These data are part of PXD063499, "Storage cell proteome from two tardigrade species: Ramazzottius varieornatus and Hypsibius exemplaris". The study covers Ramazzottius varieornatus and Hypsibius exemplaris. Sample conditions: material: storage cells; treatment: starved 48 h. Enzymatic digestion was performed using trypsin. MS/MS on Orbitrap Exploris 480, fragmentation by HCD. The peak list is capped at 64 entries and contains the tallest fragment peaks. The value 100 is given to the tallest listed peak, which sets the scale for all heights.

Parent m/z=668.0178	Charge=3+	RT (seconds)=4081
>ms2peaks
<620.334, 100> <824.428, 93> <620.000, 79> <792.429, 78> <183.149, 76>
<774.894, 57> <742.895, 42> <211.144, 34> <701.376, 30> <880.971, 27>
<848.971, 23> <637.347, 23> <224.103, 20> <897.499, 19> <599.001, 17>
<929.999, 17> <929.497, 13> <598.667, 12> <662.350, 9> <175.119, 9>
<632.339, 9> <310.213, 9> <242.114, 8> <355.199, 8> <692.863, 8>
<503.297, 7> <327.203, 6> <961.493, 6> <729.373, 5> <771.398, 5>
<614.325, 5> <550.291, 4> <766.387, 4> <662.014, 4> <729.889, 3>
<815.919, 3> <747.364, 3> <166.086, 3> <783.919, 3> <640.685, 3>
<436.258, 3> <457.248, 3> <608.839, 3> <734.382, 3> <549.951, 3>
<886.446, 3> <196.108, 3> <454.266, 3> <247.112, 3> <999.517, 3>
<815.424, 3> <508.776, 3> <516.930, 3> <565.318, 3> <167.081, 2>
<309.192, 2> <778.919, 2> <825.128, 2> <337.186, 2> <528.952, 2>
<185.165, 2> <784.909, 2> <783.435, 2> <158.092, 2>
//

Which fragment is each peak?
y1-17 158.092, y1 175.119, b3-18 224.103, b3 242.114, internal PIV 310.213, a4 327.203, b4-18 337.186, b4 355.199, b5-18 436.258, b5 454.266, internal PIVM(ox) 457.248, y4 503.297, y8^2 508.776, y9^2 565.318, y10^2 608.839, y5-18 614.325, y16^3 620.000, y16^3 M+1 620.334, y5 632.339, y11^2 637.347, precursor-18^3 662.014, y12-17^2 692.863, y12^2 701.376, y13-64^2 742.895, y6 747.364, y13-17^2 766.387, y13^2 774.894, y14-64^2 792.429, y14-18^2 815.424, y14-17^2 815.919, y14^2 824.428, y15-64^2 848.971, y15^2 880.971, y7-17 886.446, y16-64^2 897.499, y16^2 929.497, y16^2 M+1 929.999, y8-17 999.517

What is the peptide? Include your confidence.
GSPIVM(ox)QGSLLRDESQLR (99%)